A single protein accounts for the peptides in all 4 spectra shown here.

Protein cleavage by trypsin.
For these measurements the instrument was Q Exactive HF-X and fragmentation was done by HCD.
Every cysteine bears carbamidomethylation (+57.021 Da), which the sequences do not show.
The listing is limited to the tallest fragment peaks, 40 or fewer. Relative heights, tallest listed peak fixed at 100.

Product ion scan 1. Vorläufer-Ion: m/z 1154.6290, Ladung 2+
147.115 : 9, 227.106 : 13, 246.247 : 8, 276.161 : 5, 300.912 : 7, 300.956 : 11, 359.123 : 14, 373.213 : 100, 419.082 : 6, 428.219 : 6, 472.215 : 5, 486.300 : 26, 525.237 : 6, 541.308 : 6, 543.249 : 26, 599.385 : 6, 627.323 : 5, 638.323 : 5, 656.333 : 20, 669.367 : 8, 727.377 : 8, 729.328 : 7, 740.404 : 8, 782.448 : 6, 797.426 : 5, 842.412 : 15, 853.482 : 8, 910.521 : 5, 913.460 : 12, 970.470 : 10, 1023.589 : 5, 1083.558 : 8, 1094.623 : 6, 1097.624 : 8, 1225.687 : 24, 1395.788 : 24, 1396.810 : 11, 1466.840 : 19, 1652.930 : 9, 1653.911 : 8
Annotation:
147.115,y_1 +K
276.161,y_2 +E
373.213,y_3 +P
486.300,y_4 +I
599.385,y_5 +I
1097.624,y_10
1225.687,y_12 +AG
1395.788,y_14 +GI
1466.840,y_15 +A
1652.930,y_16 +W
359.123,b_4
472.215,b_5 +I
543.249,b_6 +A
656.333,b_7 +L
842.412,b_8 +W
913.460,b_9 +A
970.470,b_10 +G
1083.558,b_11 +I
1023.589,y_9-NH3
910.521,y_18-NH3(2+)
525.237,b_6-H2O
638.323,b_7-H2O
227.106,int(PE)
Likeliest peptide: DAGDIALWAGIAGGAEQIIIPEK (0.99)

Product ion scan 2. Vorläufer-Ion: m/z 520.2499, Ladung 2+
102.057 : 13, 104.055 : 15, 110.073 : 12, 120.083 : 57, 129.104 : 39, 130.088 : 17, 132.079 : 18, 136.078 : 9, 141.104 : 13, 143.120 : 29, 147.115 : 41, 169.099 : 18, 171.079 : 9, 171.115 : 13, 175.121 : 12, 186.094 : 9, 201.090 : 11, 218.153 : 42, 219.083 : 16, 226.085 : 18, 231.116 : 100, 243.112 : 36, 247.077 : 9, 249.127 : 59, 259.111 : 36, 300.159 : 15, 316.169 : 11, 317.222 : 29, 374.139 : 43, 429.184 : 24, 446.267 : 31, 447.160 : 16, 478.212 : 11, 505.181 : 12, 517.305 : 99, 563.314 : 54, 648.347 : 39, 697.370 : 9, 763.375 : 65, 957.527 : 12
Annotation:
147.115,y_1 +K
218.153,y_2 +A
317.222,y_3 +V
446.267,y_4 +E
517.305,y_5 +A
648.347,y_6 +M
763.375,y_7 +D
129.104,y_1-H2O
130.088,y_1-NH3
259.111,b_2-H2O
374.139,b_3-H2O
505.181,b_4-H2O
102.057,a_1
249.127,a_2
143.120,int(VA-CO)
171.115,int(VA)
201.090,int(AE)
219.083,int(DM-CO)
247.077,int(DM)
300.159,int(AEV)
447.160,int(DMAE)
104.055,immonium M
120.083,immonium F
Likeliest peptide: EFDMAEVAK (0.99)

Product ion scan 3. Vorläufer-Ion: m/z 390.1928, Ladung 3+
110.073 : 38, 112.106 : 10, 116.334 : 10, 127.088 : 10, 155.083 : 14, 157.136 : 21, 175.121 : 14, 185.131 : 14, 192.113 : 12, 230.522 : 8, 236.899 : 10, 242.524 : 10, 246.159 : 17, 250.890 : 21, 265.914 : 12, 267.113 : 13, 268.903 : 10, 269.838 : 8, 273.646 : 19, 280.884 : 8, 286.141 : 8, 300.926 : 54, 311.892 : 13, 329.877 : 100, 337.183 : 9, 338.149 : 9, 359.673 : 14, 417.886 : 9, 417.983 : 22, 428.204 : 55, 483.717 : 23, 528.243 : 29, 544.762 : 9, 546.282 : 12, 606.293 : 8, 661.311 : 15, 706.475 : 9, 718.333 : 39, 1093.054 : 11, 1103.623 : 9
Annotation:
175.121,y_1 +R
246.159,y_2 +A
192.113,y_3(2+) +H
546.282,y_4 +Y
273.646,y_4(2+)
661.311,y_5 +D
718.333,y_6 +G
359.673,y_6(2+)
428.204,y_7(2+) +H
528.243,y_9(2+) +AE
185.131,b_2 +LA
483.717,y_8-H2O(2+)
157.136,a_2
267.113,int(EH)
338.149,int(AEH)
110.073,immonium H
Likeliest peptide: LAEHGDYHAR (0.99)

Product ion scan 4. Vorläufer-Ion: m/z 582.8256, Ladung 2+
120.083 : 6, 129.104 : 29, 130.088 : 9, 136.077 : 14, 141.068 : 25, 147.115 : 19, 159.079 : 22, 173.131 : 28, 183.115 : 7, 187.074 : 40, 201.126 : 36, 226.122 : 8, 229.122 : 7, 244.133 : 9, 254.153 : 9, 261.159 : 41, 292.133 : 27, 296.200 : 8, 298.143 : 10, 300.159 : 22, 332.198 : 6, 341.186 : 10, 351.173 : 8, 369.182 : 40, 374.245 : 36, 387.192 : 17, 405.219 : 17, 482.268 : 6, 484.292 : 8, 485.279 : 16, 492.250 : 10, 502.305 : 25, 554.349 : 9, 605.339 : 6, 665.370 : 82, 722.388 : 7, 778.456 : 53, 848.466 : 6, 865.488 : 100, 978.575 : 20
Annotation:
147.115,y_1 +K
261.159,y_2 +N
374.245,y_3 +L
502.305,y_4 +Q
665.370,y_5 +Y
778.456,y_6 +L
865.488,y_7 +S
978.575,y_8 +L
187.074,b_2 +AD
300.159,b_3 +L
387.192,b_4 +S
129.104,y_1-H2O
130.088,y_1-NH3
244.133,y_2-NH3
484.292,y_4-H2O
485.279,y_4-NH3
848.466,y_7-NH3
369.182,b_4-H2O
482.268,b_5-H2O
159.079,a_2
173.131,int(LS-CO)
183.115,int(LS-H2O)
201.126,int(LS)
229.122,int(DL)
292.133,int(YQ)
405.219,int(LYQ)
492.250,int(SLYQ)
136.077,immonium Y
Likeliest peptide: ADLSLYQLNK (0.99)

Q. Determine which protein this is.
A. ATP-dependent 6-phosphofructokinase (pfkA, A0AAW9JY02, Carnobacterium maltaromaticum).

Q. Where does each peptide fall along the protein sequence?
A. DAGDIALWAGIAGGAEQIIIPEK (172-194), EFDMAEVAK (195-203), LAEHGDYHAR (234-243), ADLSLYQLNK (307-316).

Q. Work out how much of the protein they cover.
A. Covered residues: 52/320 (16%).